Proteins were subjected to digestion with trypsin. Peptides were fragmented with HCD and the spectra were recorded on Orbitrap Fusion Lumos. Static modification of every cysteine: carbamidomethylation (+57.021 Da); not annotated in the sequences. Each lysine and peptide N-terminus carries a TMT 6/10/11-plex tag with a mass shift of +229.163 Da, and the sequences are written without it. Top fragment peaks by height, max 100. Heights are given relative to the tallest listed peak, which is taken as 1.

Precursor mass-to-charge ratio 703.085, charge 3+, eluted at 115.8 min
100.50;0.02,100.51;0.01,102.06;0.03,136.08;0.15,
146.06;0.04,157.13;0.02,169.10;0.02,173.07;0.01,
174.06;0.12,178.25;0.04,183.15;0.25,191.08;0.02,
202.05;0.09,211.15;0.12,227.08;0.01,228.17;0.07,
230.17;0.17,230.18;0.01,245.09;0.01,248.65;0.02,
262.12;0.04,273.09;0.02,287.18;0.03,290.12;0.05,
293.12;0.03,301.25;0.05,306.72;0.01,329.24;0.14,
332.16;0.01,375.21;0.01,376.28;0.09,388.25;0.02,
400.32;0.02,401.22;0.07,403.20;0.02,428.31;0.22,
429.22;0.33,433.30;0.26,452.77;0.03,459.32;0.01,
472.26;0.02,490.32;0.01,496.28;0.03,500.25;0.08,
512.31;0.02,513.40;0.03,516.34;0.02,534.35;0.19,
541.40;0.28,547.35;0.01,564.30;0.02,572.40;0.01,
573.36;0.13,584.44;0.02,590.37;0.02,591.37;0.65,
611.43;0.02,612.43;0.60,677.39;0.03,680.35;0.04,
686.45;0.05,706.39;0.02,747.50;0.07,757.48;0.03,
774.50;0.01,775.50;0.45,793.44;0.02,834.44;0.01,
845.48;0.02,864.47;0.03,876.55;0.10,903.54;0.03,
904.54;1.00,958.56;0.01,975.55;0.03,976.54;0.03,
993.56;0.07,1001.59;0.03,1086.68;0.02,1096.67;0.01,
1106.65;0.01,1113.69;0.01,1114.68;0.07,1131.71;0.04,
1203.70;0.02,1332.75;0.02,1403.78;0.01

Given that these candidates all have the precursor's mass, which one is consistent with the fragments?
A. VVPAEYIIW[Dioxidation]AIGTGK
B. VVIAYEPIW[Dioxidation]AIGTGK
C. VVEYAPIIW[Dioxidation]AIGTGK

Result: B, VVIAYEPIW[Dioxidation]AIGTGK. Compare the matched b and y ions: 14 for A, 18 for B and 14 for C.

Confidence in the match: strong
Peak labels: y1+ at 376.28; y2+ at 433.30; y3+ at 534.35; y4+ at 591.37; y6++ at 388.25; y7+ at 993.56; y8+ at 1106.65; y9+ at 1203.70; b1+ at 329.24; b2+ at 428.31; b3+ at 541.40; b4+ at 612.43; b5+ at 775.50; b6+ at 904.54; b7+ at 1001.59; b8+ at 1114.68; b9+ at 1332.75; b10+ at 1403.78; y3-H2O+ at 516.34; y4-H2O+ at 573.36; y4-H2O++ at 287.18; y5-H2O+ at 686.45; y7-H2O+ at 975.55; y7-NH3+ at 976.54; b5-H2O+ at 757.48; b8-H2O+ at 1096.67; a1+ at 301.25; a2+ at 400.32; a3+ at 513.40; a4+ at 584.44; a5+ at 747.50; a6+ at 876.55; a8+ at 1086.68; int(PI-CO) at 183.15; int(PI) at 211.15; int(W[Dioxidation]A-CO) at 262.12; int(W[Dioxidation]A) at 290.12; int(YE) at 293.12; int(IW[Dioxidation]) at 332.16; int(IW[Dioxidation]A) at 403.20; int(PIW[Dioxidation]) at 429.22; int(PIW[Dioxidation]A) at 500.25; imm E at 102.06; imm Y at 136.08; cleaved tag at 230.17